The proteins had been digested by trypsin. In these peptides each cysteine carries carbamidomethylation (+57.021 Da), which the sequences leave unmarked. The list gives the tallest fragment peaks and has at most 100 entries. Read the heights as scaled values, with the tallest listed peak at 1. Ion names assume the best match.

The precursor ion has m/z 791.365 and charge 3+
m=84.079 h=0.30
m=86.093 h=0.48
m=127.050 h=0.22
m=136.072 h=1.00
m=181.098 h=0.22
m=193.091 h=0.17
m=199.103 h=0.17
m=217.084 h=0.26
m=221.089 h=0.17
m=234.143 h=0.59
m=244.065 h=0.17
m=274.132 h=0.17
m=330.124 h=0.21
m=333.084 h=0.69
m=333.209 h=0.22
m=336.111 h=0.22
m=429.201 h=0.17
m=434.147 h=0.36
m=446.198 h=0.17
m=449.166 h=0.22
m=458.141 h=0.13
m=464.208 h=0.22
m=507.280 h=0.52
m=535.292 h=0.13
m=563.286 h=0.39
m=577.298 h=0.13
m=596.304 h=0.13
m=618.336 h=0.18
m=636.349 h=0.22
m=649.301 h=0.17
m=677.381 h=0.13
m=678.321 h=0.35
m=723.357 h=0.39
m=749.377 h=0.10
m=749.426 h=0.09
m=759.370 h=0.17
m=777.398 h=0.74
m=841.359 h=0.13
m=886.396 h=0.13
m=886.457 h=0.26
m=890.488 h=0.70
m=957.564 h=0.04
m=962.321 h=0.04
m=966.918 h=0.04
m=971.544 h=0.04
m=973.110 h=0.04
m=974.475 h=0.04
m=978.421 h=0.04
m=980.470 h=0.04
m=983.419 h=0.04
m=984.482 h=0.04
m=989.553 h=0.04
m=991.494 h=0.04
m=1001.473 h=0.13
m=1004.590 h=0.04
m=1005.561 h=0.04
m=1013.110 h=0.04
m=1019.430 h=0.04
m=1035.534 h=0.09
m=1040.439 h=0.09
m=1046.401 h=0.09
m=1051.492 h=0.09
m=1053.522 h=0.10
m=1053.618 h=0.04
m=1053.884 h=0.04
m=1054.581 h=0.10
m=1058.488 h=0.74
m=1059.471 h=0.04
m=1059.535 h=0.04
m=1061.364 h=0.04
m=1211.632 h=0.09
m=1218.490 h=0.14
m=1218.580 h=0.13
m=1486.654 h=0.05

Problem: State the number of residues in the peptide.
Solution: The peptide has 21 residues.

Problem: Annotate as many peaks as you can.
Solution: 234.143 (y2 +SK) | 333.209 (y3 +V) | 507.280 (y5 +SS) | 636.349 (y6 +E) | 723.357 (y7 +S) | 886.396 (y8 +Y) | 1001.473 (y9 +D) | 1058.488 (y10 +G) | 1218.490 (y11 +C) | 464.208 (b4) | 563.286 (b5 +V) | 678.321 (b6 +D) | 777.398 (b7 +V) | 890.488 (b8 +L) | 1053.522 (b9 +Y) | 1486.654 (b13) | 618.336 (y6-18) | 983.419 (y9-18) | 1040.439 (y10-18) | 446.198 (b4-18) | 759.370 (b7-18) | 1035.534 (b9-18) | 649.301 (b11-17^2) | 535.292 (a5) | 749.377 (a7) | 217.084 (internal SE) | 221.089 (internal GY) | 333.084 (internal CGD) | 429.201 (internal DVDV) | 84.079 (imm. K-17)

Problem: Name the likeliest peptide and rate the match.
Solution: KGYDVDVLYTCGDYSESSVSK [99%]

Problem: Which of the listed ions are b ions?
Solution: b4, b5, b6, b7, b8, b9 and b13.

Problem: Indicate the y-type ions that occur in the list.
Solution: y2, y3, y5, y6, y7, y8, y9, y10 and y11.

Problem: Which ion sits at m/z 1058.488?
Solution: The signal at m/z 1058.488 is annotated y10: the last 10 residues (GDYSESSVSK), charge 1+.